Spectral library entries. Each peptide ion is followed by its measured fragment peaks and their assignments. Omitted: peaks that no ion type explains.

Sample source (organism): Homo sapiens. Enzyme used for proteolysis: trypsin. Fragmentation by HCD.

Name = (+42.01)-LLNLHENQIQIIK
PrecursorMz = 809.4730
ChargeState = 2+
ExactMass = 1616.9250
moz:800.969 I:100 label:parent-NH3++
moz:1122.635 I:74 label:y9
moz:383.231 I:55 label:b3
moz:260.198 I:54 label:y2
moz:1245.681 I:46 label:b10
moz:731.930 I:45 label:y12++
moz:147.114 I:41 label:y1
moz:985.576 I:40 label:y8
moz:1117.611 I:39 label:b9
moz:675.883 I:35 label:y11++ isotope
moz:633.376 I:33 label:b5
moz:1358.758 I:32 label:b11
moz:373.284 I:31 label:y3
moz:228.136 I:30 label:int. LN
moz:561.820 I:29 label:y9++
moz:800.464 I:28 label:parent-H2O++
moz:1004.519 I:28 label:b8
moz:269.188 I:27 label:b2
moz:496.317 I:27 label:b4
moz:1471.838 I:25 label:b12
moz:559.306 I:23 label:b9++
moz:675.387 I:23 label:y11++
moz:856.535 I:23 label:y7
moz:501.345 I:21 label:y4
moz:129.103 I:19 label:y1-H2O
moz:623.840 I:18 label:b10++ isotope
moz:623.336 I:18 label:b10++
moz:502.765 I:11 label:b8++
moz:762.416 I:10 label:b6
moz:876.469 I:10 label:b7
moz:679.872 I:10 label:b11++
END
Confidence: 99%

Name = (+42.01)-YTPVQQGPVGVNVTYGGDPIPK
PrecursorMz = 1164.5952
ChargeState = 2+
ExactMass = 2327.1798
moz:244.166 I:100 label:y2
moz:325.187 I:87 label:int. PVQ
moz:1569.820 I:74 label:y16
moz:1513.810 I:59 label:y15 isotope
moz:289.118 I:58 label:b2-H2O
moz:454.299 I:56 label:y4
moz:453.246 I:53 label:int. PVQQ
moz:1316.697 I:49 label:y13
moz:1512.807 I:42 label:y15
moz:307.129 I:39 label:b2
moz:1160.575 I:38 label:y11
moz:169.133 I:37 label:int. PV-CO
moz:178.087 I:30 label:a1
moz:197.128 I:27 label:int. PV
moz:947.493 I:23 label:y9
moz:279.132 I:22 label:a2
moz:503.252 I:21 label:b4
moz:510.269 I:19 label:int. PVQQG
moz:386.172 I:18 label:b3-H2O
moz:631.306 I:18 label:b5
moz:257.123 I:18 label:int. QQ
moz:759.374 I:17 label:b6
moz:683.382 I:15 label:y7
moz:1046.564 I:14 label:y10
moz:785.418 I:14 label:y16++
moz:816.404 I:13 label:b7
moz:904.978 I:12 label:y18-NH3++
moz:147.112 I:9 label:y1
moz:271.139 I:8 label:int. GVN
END
Confidence: 99%

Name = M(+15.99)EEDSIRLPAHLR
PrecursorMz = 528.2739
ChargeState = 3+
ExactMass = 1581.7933
moz:506.939 I:100 label:parent-CH4SO+++
moz:653.866 I:88 label:y11++
moz:589.345 I:62 label:y10++
moz:531.830 I:52 label:y9++
moz:718.386 I:35 label:y12++
moz:593.353 I:33 label:y5
moz:709.382 I:25 label:y12-H2O++
moz:175.119 I:22 label:y1
moz:249.091 I:18 label:a2
moz:110.071 I:16 label:imm(H)
moz:488.315 I:15 label:y8++
moz:645.362 I:13 label:y11-H2O++ isotope
moz:644.862 I:13 label:y11-H2O++
moz:522.596 I:11 label:parent-NH3+++
moz:297.180 I:11 label:y5++
moz:425.262 I:10 label:y3
moz:706.440 I:9 label:y6
moz:431.775 I:9 label:y7++
moz:496.305 I:8 label:y4
moz:259.074 I:8 label:b2-H2O
moz:277.084 I:7 label:b2
moz:213.087 I:7 label:b2-CH4SO
moz:288.203 I:4 label:y2
moz:406.128 I:4 label:b3
moz:576.328 I:4 label:y5-NH3
moz:580.829 I:4 label:y10-NH3++
moz:439.188 I:2 label:b7++
moz:213.136 I:2 label:y3++
END
Confidence: 99%